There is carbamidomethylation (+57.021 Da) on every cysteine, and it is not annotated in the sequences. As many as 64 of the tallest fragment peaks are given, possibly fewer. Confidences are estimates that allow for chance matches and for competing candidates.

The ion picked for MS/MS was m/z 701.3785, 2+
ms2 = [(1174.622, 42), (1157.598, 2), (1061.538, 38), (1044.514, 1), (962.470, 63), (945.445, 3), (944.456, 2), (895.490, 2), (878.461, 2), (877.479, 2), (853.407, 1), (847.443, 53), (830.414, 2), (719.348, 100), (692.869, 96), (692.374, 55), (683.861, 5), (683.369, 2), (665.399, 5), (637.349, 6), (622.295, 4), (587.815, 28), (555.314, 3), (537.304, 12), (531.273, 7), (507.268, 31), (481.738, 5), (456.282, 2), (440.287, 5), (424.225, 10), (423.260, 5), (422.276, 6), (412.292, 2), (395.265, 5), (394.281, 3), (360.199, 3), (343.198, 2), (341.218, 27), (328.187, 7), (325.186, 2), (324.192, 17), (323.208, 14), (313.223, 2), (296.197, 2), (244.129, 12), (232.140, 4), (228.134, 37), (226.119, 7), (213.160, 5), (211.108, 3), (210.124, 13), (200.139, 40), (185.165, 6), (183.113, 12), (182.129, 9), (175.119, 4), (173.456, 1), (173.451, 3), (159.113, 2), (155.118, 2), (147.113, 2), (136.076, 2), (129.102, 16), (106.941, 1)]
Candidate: QVLVDKPDFQGR (prob. 99%)
PTMs: none | Formula: C62H100N18O19 | Share of listed intensity explained: 91% | Backbone bonds with an ion: 11 of 11 | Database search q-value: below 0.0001 | Measured neutral mass: 1400.742 Da
Ions assigned: 719.348: y6 | 692.869: parent-NH3++ | 962.470: y8 | 692.374: parent-H2O++ | 847.443: y7 | 1174.622: y10 | 200.139: a2 | 1061.538: y9 | 228.134: b2 | 507.268: y4 | 587.815: y10++ | 341.218: b3 | 324.192: b3-NH3 | 323.208: b3-H2O | 210.124: b2-H2O | 537.304: b5-H2O | 244.129: DK internal | 424.225: y7++ | 531.273: y9++ | 328.187: LVD internal | 422.276: b4-H2O | 637.349: y11++ | 185.165: VL-CO internal | 440.287: b4 | 213.160: VL internal | 481.738: y8++ | 665.399: b6-H2O | 423.260: b4-NH3 | 622.295: y5 | 175.119: y1 | 232.140: y2 | 211.108: b2-NH3 | 945.445: y8-NH3 | 555.314: b5 | 360.199: y3 | 895.490: b8 | 878.461: b8-NH3 | 343.198: VDK internal | 877.479: b8-H2O | 412.292: a4 | 313.223: a3 | 830.414: y7-NH3 | 944.456: y8-H2O | 1157.598: y10-NH3 | 456.282: LVDK internal | 1044.514: y9-NH3

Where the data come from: Organisms in this study: Sulfurospirillum multivorans and Sulfurospirillum cavolei NBRC 109482. Experimental condition: material: cells; extract: crude extract, short SDS gel cleanup. Digestion: trypsin. Tandem mass spectra were obtained on Orbitrap Fusion by means of HCD fragmentation.